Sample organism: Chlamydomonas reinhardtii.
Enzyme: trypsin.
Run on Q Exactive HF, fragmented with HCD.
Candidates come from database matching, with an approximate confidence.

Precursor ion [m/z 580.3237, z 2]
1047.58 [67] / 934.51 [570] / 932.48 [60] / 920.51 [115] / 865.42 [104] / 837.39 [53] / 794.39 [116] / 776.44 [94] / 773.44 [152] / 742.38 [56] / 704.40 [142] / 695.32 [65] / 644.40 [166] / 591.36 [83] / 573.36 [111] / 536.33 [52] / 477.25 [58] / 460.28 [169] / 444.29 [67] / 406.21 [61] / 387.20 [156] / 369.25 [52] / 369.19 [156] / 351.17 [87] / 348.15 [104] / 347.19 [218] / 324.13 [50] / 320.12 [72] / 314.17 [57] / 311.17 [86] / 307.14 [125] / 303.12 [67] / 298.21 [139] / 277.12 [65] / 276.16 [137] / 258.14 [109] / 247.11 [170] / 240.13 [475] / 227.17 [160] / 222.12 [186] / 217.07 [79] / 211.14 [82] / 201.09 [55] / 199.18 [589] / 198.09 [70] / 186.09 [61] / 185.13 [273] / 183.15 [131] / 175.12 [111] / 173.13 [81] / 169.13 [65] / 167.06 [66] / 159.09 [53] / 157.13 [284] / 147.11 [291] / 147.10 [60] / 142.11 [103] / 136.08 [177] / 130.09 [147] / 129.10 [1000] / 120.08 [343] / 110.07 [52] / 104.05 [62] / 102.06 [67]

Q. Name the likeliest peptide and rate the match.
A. [Gln->pyro-Glu]-QKFEALLAEK
Posterior probability: 99%
Next best: none

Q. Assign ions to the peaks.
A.
102.06 → immonium E
120.08 → immonium F
129.10 → y1-18
130.09 → y1-17
147.11 → y1
222.12 → b2-18
240.13 → b2
258.14 → y2-18
276.16 → y2
298.21 → internal-ALL
314.17 → internal-EAL
347.19 → y3
348.15 → internal-FEA
369.19 → b3-18
387.20 → b3
460.28 → y4
573.36 → y5
644.40 → y6
773.44 → y7
920.51 → y8